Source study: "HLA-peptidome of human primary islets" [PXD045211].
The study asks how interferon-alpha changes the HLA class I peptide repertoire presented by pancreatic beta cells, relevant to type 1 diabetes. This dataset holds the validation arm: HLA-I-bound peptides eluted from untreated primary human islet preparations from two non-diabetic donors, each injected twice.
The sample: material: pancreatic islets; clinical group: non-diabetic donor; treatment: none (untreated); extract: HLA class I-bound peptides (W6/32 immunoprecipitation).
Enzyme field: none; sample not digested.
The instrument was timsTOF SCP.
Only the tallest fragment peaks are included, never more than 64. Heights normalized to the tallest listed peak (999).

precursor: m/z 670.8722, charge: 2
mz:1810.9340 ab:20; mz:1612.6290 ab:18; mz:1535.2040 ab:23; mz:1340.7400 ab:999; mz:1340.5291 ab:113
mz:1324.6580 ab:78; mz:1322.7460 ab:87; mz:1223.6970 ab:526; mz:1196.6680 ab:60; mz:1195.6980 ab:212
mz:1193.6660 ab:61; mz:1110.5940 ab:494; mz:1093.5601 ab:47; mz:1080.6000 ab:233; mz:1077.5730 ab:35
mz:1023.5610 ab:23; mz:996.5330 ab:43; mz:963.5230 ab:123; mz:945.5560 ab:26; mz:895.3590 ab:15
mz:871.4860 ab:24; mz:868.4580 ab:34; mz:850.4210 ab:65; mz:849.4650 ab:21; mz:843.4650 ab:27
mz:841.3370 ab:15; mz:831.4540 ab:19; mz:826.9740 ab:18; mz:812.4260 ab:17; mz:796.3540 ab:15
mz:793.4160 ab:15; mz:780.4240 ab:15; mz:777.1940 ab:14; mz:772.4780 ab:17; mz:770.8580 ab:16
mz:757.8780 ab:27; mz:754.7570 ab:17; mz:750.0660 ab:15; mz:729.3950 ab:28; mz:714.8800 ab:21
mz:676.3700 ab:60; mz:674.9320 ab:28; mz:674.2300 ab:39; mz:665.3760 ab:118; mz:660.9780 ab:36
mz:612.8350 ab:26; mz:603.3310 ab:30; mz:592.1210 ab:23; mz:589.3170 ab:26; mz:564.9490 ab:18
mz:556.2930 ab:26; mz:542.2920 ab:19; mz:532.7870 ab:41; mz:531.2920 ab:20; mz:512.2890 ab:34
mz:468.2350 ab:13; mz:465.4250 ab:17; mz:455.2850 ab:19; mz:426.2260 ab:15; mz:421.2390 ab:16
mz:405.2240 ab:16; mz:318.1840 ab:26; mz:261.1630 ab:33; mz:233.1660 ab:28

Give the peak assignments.
a2 = 233.1660 | b2 = 261.1630 | b3 = 318.1840 | internal GPLH = 405.2240 | y9++ = 512.2890 | b11-H2O++ = 603.3310 | b6 = 665.3760 | y6 = 676.3700 | b8-H2O = 831.4540 | b8 = 849.4650 | b9 = 996.5330 | y9 = 1023.5610 | y10 = 1080.6000 | b10-NH3 = 1093.5601 | b10 = 1110.5940 | y11 = 1193.6660 | b11 = 1223.6970 | prec = 1340.7400

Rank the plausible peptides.
FLGPLHPSFNLV [99%]